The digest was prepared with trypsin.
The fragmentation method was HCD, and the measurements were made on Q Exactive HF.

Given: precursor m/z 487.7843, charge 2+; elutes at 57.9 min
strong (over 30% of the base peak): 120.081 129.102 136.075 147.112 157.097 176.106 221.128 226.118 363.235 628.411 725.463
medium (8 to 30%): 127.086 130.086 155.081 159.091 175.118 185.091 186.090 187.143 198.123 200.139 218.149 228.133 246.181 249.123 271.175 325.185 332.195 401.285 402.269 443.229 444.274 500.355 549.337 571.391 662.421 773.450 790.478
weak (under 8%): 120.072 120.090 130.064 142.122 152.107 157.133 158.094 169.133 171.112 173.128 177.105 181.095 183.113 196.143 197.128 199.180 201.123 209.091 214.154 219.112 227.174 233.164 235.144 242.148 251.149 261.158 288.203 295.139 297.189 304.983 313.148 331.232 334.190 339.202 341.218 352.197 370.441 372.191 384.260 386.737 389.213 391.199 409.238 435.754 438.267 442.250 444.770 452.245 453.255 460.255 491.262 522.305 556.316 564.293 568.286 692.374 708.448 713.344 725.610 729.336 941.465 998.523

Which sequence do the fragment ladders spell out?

From precursor m/z 487.7843 and charge 2+, the neutral mass comes to 973.554 Da.

From the C-terminus, the y series, with water plus one proton (19.018) as its origin:
y1 147.112: +128.094 = K
y2 218.149: +71.037 = A
y3 331.232: +113.083 = L/I
y4 402.269: +71.037 = A
y5 549.337: +147.068 = F
y6 662.421: +113.084 = L/I
y7 790.478: +128.057 = Q
What remains between the final y ion and the whole peptide (MH+)? 184.08 = a gap consistent with P + S

The b ions, taken from the N-terminus, build up from a proton (1.007):
b2 185.091: +184.084 = a gap consistent with P + S
b3 313.148: +128.057 = Q

Combined: [184.084]QLFALAK. These steps give only the mass of each gap. I and L are not distinguished.

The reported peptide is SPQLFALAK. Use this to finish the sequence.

184.084: SP, 184.085 by calculation
The whole peptide comes to 973.560 Da, against 973.554 measured.

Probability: 0.99
Fragment assignments: 120.081: immonium F; 129.102: y1-H2O; 130.086: y1-NH3; 147.112: y1; 157.097: a2; 185.091: b2; 200.139: y2-H2O; 201.123: y2-NH3; 218.149: y2; 295.139: b3-H2O; 313.148: b3; 331.232: y3; 332.195: int. LFA; 339.202: int. PQL; 384.260: y4-H2O; 402.269: y4; 435.754: y8-NH3^2; 444.274: y8^2; 460.255: int. QLFA; 549.337: y5; 662.421: y6; 773.450: y7-NH3; 790.478: y7